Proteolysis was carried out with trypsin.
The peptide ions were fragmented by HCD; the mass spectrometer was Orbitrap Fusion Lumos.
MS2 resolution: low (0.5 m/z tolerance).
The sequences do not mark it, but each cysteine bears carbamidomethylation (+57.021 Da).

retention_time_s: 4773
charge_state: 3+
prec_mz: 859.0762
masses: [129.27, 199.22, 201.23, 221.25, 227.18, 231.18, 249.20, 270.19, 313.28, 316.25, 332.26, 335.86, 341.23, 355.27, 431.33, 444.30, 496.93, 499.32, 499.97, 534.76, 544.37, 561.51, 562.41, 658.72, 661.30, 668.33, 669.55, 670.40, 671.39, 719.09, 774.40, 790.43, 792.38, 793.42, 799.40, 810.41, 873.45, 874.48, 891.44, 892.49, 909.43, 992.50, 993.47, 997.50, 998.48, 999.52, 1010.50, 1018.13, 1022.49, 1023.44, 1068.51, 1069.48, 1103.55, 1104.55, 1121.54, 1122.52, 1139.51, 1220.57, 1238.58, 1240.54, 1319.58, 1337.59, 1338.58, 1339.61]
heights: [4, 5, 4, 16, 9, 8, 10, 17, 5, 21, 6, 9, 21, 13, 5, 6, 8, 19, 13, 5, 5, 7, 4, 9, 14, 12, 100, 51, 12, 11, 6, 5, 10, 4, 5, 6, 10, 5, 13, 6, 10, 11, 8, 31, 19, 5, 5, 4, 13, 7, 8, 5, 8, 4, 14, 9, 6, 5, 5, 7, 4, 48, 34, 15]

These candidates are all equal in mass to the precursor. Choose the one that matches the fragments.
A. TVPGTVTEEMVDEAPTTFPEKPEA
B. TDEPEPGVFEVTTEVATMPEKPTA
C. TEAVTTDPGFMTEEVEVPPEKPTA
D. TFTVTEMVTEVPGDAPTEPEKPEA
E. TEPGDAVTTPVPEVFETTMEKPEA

The answer is TFTVTEMVTEVPGDAPTEPEKPEA, option D.

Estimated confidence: very high, 99%
Marked peaks:
  316.25 y3+ +PEA
  444.30 y4+ +K
  670.40 y6+ +PE
  335.86 y6++
  799.40 y7+ +E
  997.50 y9+ +PT
  499.32 y9++
  1068.51 y10+ +A
  534.76 y10++
  1240.54 y12+ +GD
  1337.59 y13+ +P
  669.55 y13++
  719.09 y14++ +V
  249.20 b2+ +TF
  810.41 b7+
  909.43 b8+ +V
  1010.50 b9+ +T
  1139.51 b10+ +E
  1238.58 b11+ +V
  668.33 b12++ +P
  774.40 y15-H2O++
  231.18 b2-H2O+
  332.26 b3-H2O+
  431.33 b4-H2O+
  792.38 b7-H2O+
  891.44 b8-H2O+
  992.50 b9-H2O+
  1220.57 b11-H2O+
  221.25 a2+
  661.30 b6-H2O+ or y13-NH3++
  1121.54 b10-H2O+ or b21-H2O++
  671.39 y6+ M+1
  793.42 b7-H2O+ M+1
  892.49 b8-H2O+ M+1
  993.47 b9-H2O+ M+1
  998.48 y9+ M+1
  1069.48 y10+ M+1
  1338.58 y13+ M+1